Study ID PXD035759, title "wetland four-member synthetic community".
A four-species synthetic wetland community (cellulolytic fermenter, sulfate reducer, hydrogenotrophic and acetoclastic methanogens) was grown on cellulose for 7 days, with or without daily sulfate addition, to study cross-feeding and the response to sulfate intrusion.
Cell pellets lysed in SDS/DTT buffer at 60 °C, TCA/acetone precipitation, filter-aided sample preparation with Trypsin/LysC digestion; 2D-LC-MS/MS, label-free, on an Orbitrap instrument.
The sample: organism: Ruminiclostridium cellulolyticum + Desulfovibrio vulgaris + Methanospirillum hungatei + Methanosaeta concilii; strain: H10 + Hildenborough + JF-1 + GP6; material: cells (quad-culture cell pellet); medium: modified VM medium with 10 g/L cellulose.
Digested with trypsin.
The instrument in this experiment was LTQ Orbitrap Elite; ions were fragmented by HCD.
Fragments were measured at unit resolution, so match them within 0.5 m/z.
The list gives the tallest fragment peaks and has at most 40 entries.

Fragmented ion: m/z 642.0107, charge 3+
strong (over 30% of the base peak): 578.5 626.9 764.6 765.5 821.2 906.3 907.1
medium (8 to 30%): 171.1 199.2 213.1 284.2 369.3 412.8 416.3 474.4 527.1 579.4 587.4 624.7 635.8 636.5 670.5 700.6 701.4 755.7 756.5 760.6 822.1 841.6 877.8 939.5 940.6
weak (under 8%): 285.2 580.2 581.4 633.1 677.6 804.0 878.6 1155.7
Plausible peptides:
1. IGLIQEDSRGYIYPTAK	0.99
Mods: none; Formula: C87H138N22O27; Precursor error: +0.0 ppm; Share of listed intensity explained: 57%; Backbone bonds with an ion: 8 of 16; From protein: S-layer domain protein (Ccel_0289, B8I596); Position in protein: 485-501; Taxon: Ruminiclostridium cellulolyticum
Labelled peaks: 171.1 (b2), 199.2 (b4^2), 284.2 (b3), 369.3 (a4), 416.3 (y4), 578.5 (y10^2), 626.9 (y11-H2O^2), 635.8 (y11^2), 700.6 (y12^2), 764.6 (y13^2), 821.2 (y14^2), 877.8 (y15^2), 906.3 (y16^2), 1155.7 (y10)